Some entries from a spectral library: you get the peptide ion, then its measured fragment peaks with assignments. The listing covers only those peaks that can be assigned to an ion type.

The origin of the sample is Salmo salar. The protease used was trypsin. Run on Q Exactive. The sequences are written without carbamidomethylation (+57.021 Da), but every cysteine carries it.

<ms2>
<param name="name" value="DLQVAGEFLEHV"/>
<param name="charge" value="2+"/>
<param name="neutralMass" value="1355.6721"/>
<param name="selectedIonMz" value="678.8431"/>
<masses>201.123 255.145 357.176 229.118 901.441 384.187 830.404 883.434 366.176 1000.503 644.340 334.140 497.277 456.249 812.391 773.383 982.499 1111.534</masses>
<heights>100.0 72.3 51.6 42.4 35.8 19.9 19.8 18.5 16.2 16.0 13.5 11.0 10.1 8.4 5.2 5.0 2.6 2.6</heights>
<assignment>"a2" "y2" "b3" "b2" "y8" "y3" "y7" "y8-H2O" "y3-H2O" "y9" "y5" "int. GEF" "y4" "b4" "y7-H2O" "y6" "y9-H2O" "y10-NH3"</assignment>
</ms2>
Confidence in the match: 0.99

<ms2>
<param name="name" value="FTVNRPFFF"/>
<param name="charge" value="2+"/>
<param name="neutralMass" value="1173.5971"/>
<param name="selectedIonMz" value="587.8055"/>
<masses>221.128 926.487 827.418 249.123 834.460 1027.534 231.112 810.390 862.455 166.086 981.531 313.154 245.128 370.220 618.335 557.275 713.376 471.268 1009.533 330.181 271.151 392.196 696.354 909.465</masses>
<heights>100.0 75.5 46.6 34.7 28.9 26.7 20.6 20.0 19.3 16.3 15.5 12.7 12.6 12.1 10.9 9.2 8.0 7.5 6.9 6.3 6.0 5.3 4.0 1.8</heights>
<assignment>"a2" "y7" "y6" "b2" "a7" "y8" "b2-H2O" "y6-NH3" "b7" "y1" "a8" "y2" "int. PF" "int. VNR" "b5" "y4" "y5" "int. TVNR" "b8" "b3-H2O" "int. NR" "int. PFF" "y5-NH3" "y7-NH3"</assignment>
</ms2>
Confidence in the match: 0.99